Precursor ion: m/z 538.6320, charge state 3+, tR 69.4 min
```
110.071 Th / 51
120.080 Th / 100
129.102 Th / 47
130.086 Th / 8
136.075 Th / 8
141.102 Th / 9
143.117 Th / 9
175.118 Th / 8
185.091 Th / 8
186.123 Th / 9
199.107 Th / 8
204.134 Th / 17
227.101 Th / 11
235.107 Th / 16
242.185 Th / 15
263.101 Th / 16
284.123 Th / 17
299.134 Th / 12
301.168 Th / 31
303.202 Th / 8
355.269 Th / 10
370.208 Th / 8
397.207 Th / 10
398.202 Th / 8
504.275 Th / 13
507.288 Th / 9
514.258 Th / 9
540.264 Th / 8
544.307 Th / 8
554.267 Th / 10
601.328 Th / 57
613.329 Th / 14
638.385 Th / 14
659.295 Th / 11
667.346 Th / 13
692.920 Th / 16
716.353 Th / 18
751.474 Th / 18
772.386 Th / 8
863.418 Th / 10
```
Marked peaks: nothing assigned
Best candidate: not identified
Observed mass: 1612.874 Da

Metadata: This sample is of Homo sapiens origin. Sample conditions: strain: Expi293F; material: purified recombinant PBAF complex bound to acetylated nucleosome; treatment: DSS cross-linking with ADP-BeF3. Enzyme: trypsin. The instrument was Q Exactive, and the fragmentation method was HCD.